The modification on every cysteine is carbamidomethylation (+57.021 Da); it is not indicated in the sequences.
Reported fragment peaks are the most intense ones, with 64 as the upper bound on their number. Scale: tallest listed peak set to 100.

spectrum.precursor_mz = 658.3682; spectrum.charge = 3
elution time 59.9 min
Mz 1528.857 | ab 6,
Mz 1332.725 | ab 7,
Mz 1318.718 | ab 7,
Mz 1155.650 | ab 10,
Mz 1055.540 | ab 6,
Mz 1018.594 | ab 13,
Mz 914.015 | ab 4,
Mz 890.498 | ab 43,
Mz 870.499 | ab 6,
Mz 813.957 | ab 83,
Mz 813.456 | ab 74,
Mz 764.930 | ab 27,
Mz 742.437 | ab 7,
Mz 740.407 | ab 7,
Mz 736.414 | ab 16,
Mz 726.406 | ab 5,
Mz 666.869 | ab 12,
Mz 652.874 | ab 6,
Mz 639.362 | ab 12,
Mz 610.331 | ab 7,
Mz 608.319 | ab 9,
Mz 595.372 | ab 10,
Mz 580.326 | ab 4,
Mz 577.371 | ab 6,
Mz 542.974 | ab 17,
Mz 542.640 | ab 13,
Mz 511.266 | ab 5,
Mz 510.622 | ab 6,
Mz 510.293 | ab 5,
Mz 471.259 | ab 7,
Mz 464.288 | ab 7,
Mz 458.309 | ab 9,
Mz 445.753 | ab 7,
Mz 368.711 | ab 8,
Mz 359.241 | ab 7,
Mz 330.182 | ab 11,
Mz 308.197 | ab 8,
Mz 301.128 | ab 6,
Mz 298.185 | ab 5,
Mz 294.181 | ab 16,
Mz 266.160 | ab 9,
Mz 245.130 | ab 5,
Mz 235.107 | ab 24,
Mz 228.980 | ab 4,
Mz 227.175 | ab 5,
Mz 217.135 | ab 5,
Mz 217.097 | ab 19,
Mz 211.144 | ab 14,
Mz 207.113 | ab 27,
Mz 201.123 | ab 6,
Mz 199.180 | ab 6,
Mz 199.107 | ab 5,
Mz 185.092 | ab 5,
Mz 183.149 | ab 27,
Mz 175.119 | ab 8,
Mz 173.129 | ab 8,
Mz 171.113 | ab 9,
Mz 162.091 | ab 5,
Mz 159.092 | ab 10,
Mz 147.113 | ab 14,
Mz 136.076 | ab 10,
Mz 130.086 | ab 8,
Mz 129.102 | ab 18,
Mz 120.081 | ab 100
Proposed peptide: FSLPPIYHKPSELGLFK, probability 0.99
PTMs: none
Precursor mass error: +0.3 ppm
Precursor neutral mass: 1972.083 Da
Stretches of unproven order: F1-S2, P5-I6, P10-E12, G14-L15
Marked peaks: Imm-F 120.081 | y14^2 M+1 813.957 | y14^2 813.456 | y8 890.498 | a2 207.113 | y13^2 764.930 | internal-LP-CO 183.149 | b2 235.107 | b2-H2O 217.097 | y1-H2O 129.102 | y14^3 M+1 542.974 | y2 294.181 | internal-PPIYHK 736.414 | y1 147.113 | internal-LP 211.144 | y9 1018.594 | y14^3 542.640 | internal-PIYHK 639.362 | b3-H2O 330.182 | Imm-Y 136.076 | y10 1155.650 | internal-PPIYH 608.319 | internal-LG 171.113 | internal-HK 266.160 | internal-LPP 308.197 | y1-NH3 130.086 | internal-SL-CO 173.129 | internal-PPIY 471.259 | y4 464.288 | y8^2 445.753 | y11 1318.718 | internal-YH 301.128 | y13 1528.857 | y5 577.371 | internal-SL 201.123 | internal-PIYH 511.266 | internal-PS 185.092

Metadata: Recorded for this sample: organism: Metallosphaera javensis; material: whole cells; treatment: none (host monoculture). Peptides were generated by digestion with trypsin. Spectra were recorded on Orbitrap Exploris 480 using HCD fragmentation.